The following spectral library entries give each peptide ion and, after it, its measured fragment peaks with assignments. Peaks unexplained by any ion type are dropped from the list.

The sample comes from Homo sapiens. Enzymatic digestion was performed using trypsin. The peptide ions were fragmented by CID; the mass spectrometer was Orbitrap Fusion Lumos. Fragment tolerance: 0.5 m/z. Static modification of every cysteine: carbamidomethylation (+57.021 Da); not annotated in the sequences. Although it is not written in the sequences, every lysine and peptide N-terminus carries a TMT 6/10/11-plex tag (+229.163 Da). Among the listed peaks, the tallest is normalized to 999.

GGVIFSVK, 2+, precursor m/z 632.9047
344.19 ... 313 = b2 | 358.25 ... 171 = y1-H2O | 376.23 ... 496 = y1 | 411.82 ... 166 = y5(2+)
443.31 ... 853 = b3 | 475.32 ... 707 = y2 | 556.30 ... 819 = b4 | 562.43 ... 714 = y3
623.81 ... 729 = precursor-H2O(2+) | 703.52 ... 270 = b5 | 709.48 ... 717 = y4 | 790.54 ... 441 = b6
822.58 ... 999 = y5 | 889.47 ... 213 = b7
Confidence in the match: 99%

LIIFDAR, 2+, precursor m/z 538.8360
229.11 ... 23 = y2-NH3 | 246.17 ... 448 = y2 | 456.32 ... 26 = b2 | 529.85 ... 24 = precursor-H2O(2+)
569.44 ... 25 = b3 | 716.54 ... 16 = b4 | 734.44 ... 23 = y6 | 831.54 ... 999 = b5
832.61 ... 49 = b5 M+1 | 902.60 ... 19 = b6
Confidence in the match: 99%

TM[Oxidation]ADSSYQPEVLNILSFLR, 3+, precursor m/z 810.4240
435.35 ... 162 = y3 | 522.32 ... 556 = y4 | 523.36 ... 213 = y4 M+1 | 635.40 ... 180 = y5
651.07 ... 664 = y11(2+) | 664.37 ... 105 = b4 | 715.07 ... 122 = y12(2+) | 728.01 ... 323 = b11(2+)
748.57 ... 83 = y6 | 751.35 ... 81 = b5 | 784.55 ... 199 = b12(2+) | 838.36 ... 158 = b6
839.35 ... 88 = b6 M+1 | 862.55 ... 144 = y7 | 863.58 ... 79 = y7 M+1 | 898.21 ... 999 = b14(2+)
954.76 ... 812 = b15(2+) | 975.62 ... 156 = y8 | 1001.42 ... 106 = b7 | 1074.88 ... 80 = y9
1129.52 ... 500 = b8 | 1130.53 ... 286 = b8 M+1 | 1300.77 ... 233 = y11 | 1301.83 ... 231 = y11 M+1
Confidence in the match: 99%